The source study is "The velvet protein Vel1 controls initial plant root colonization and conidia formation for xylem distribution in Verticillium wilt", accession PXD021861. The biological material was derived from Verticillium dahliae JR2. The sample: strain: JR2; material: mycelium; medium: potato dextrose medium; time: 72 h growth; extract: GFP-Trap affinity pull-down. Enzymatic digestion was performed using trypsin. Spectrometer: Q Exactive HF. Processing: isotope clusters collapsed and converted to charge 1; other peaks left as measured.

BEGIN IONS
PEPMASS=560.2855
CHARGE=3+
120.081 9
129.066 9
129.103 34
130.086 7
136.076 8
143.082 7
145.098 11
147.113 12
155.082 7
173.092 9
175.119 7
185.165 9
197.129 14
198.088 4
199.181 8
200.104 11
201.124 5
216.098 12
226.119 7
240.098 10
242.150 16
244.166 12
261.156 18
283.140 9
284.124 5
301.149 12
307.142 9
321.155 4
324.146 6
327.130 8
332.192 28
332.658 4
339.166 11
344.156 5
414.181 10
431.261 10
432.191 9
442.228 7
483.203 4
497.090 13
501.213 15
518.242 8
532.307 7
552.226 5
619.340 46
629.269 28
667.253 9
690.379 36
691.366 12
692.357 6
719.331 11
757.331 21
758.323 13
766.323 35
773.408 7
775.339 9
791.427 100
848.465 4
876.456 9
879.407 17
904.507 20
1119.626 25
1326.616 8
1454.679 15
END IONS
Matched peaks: y1+ +K = 147.113 | y2+ +N = 261.156 | y3+ +A = 332.192 | y4+ +V = 431.261 | y5+ +T = 532.307 | y6+ +S = 619.340 | y7+ +A = 690.379 | y8+ +T = 791.427 | y9+ +I = 904.507 | b2+ +QA = 200.104 | b3+ +T = 301.149 | b4+ +M = 432.191 | b7+ +SQQ = 775.339 | y1-H2O+ = 129.103 | y1-NH3+ = 130.086 | y8-H2O+ = 773.408 | b3-H2O+ = 283.140 | b3-NH3+ = 284.124 | b4-H2O+ = 414.181 | b5-H2O+ = 501.213 | b6-H2O+ = 629.269 | b7-H2O+ = 757.331 | b7-NH3+ = 758.323 | internal AT-CO = 145.098 | internal AT-H2O = 155.082 | internal AT = 173.092 | internal SQ-H2O = 198.088 | internal TV = 201.124 | internal SQ = 216.098 | internal QI = 242.150 | internal SQQ = 344.156
Peptide: QATMSQQITASTVANK
P(correct): 0.99
Modifications: none
Precursor mass error: -0.5 ppm
Share of listed intensity explained: 62%
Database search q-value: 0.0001
Measured neutral mass: 1677.835 Da
Residues the ladder does not order: Q1-A2, S5-Q7